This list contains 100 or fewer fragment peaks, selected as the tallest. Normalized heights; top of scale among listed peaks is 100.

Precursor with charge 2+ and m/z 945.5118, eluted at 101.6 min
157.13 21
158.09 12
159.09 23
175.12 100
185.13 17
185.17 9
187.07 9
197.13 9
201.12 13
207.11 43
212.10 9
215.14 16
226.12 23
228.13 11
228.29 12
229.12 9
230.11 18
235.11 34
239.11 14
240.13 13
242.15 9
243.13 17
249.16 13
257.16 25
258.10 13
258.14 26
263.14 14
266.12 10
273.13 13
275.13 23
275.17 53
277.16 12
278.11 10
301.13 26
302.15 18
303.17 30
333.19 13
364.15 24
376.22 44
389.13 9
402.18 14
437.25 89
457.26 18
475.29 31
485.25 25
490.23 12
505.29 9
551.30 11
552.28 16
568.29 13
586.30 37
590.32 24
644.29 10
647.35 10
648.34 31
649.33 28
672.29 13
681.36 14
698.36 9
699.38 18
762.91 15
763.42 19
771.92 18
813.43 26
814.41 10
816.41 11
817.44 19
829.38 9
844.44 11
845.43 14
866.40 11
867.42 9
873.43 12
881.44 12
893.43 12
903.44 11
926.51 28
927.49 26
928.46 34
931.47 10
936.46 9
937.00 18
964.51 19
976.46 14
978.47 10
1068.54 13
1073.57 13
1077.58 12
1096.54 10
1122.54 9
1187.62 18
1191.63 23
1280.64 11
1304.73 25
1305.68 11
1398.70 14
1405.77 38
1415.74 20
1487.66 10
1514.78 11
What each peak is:
y(2) +QK: 275.17
y(3) +T: 376.22
y(4) +V: 475.29
y(5) +D: 590.32
y(7) +NL: 817.44
y(8) +F: 964.51
y(9) +L: 1077.58
y(10) +N: 1191.63
y(11) +L: 1304.73
y(12) +T: 1405.77
y(13)^2 +H: 771.92
b(2) +AI: 185.13
b(4) +YH: 485.25
b(5) +T: 586.30
b(6) +L: 699.38
b(7) +N: 813.43
b(8) +L: 926.51
b(9) +F: 1073.57
b(10) +N: 1187.62
b(12) +LD: 1415.74
b(13) +V: 1514.78
y(2)-H2O: 257.16
y(2)-NH3: 258.14
y(13)-H2O^2: 762.91
y(13)-NH3^2: 763.42
y(14)-H2O^2: 844.44
b(5)-H2O: 568.29
b(6)-H2O: 681.36
b(12)-NH3: 1398.70
a(2): 157.13
a(4): 457.26
precursor-NH3^2: 937.00
internal YHT: 402.18
internal FNLD: 490.23
Proposed peptide: AIYHTLNLFNLDVTQK
Match probability: 0.99
PTMs: none
Elemental formula: C87H136N22O25
Intensity explained: 39%
Precursor neutral mass: 1889.009 Da

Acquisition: Sample from Bombyx mori. Sample conditions: material: whole animal; time: egg, freshly laid (white); stage: egg. Protease used: trypsin. The peptide ions were fragmented by HCD; the mass spectrometer was Orbitrap Exploris 480.